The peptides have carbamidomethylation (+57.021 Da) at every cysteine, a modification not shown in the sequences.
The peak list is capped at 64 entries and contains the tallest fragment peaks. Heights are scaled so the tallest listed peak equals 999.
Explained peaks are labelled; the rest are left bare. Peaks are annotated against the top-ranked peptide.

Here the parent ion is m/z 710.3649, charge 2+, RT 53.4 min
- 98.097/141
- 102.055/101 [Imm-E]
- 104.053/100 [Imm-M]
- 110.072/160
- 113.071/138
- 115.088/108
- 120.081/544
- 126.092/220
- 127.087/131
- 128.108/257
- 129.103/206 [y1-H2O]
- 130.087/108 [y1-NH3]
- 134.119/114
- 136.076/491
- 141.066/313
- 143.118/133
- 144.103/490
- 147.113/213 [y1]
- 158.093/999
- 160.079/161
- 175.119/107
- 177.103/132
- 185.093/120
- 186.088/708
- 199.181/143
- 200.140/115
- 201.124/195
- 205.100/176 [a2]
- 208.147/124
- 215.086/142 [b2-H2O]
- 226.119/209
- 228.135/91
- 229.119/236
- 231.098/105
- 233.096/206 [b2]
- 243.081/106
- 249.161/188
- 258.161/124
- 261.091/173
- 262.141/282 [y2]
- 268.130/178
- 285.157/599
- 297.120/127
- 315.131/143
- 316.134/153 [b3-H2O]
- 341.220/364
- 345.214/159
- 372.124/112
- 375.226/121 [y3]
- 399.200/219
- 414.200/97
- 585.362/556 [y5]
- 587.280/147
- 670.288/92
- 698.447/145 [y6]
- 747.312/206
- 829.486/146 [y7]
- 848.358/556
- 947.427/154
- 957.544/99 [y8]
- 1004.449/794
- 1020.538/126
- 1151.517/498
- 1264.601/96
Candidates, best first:
- MTTEQMLPIIDK (99%)
PTMs: none; Theoretical neutral mass: 1418.7149 Da; Error: +0.2 ppm; Share of listed intensity explained: 19%; Bonds covered: 8 of 11; Observed mass: 1418.715 Da

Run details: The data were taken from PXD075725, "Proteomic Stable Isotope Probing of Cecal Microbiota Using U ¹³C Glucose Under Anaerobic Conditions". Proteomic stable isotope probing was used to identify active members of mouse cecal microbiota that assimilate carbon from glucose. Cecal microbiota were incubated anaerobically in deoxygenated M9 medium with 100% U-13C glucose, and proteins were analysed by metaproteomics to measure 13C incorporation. Sample details: organism: mouse cecal microbiota; treatment: 100% U-13C glucose labelling; medium: deoxygenated M9 medium with 0.3 g/L sodium thioglycolate; setting: anaerobic incubation. The protease here was trypsin. Acquisition details: instrument Orbitrap Fusion Lumos, fragmentation HCD.